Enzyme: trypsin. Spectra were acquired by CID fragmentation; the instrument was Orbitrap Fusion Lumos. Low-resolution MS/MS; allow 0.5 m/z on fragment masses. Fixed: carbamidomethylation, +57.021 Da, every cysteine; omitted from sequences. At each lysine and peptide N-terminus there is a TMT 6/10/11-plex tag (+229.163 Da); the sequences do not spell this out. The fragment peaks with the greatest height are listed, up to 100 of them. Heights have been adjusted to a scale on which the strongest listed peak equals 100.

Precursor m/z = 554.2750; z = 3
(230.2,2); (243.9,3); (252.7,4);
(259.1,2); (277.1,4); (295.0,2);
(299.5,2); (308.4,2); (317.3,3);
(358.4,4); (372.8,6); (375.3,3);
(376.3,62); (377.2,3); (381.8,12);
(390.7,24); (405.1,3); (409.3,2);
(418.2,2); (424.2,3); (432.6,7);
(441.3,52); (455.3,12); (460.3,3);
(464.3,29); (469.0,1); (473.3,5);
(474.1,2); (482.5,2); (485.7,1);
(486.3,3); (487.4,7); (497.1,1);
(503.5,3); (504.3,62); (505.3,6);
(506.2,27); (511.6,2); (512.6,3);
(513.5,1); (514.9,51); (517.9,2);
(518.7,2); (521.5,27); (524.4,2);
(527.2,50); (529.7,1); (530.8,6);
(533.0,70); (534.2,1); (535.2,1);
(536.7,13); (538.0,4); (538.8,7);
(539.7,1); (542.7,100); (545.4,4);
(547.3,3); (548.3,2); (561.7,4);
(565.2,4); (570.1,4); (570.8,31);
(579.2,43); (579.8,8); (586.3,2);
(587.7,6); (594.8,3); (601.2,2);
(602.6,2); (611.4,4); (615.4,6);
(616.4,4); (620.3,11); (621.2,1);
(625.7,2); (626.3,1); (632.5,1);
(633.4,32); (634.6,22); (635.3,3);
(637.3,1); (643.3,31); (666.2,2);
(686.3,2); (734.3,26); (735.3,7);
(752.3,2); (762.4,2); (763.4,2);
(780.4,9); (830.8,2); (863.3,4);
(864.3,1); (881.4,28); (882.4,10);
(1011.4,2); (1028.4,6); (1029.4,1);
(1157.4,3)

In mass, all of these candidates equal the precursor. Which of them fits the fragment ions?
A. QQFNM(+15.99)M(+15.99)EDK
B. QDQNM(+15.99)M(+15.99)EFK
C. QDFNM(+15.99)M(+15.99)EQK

The answer is C. Matches (b and y ions) = 7 for A, 7 for B and 17 for C.

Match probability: 99%
Fragment ions: y2++ 252.7, y1 376.3, y1 M+1 377.2, y4-H2O++ 381.8, y4++ 390.7, b5++ 441.3, y5-H2O++ or b2-H2O 455.3, y5++ 464.3, b2 473.3, b2 M+1 474.1, y2-H2O 486.3, y2 504.3, y2 M+1 505.3, b6++ 514.9, y6++ 521.5, b7++ 579.2, y7++ 594.8, y3-H2O 615.4, b3 620.3, b3 M+1 621.2, y3 633.4, b8++ 643.3, b4 734.3, b4 M+1 735.3, y4 780.4, b5-H2O 863.3, b5 881.4, b5 M+1 882.4, b6 1028.4, b6 M+1 1029.4, b7 1157.4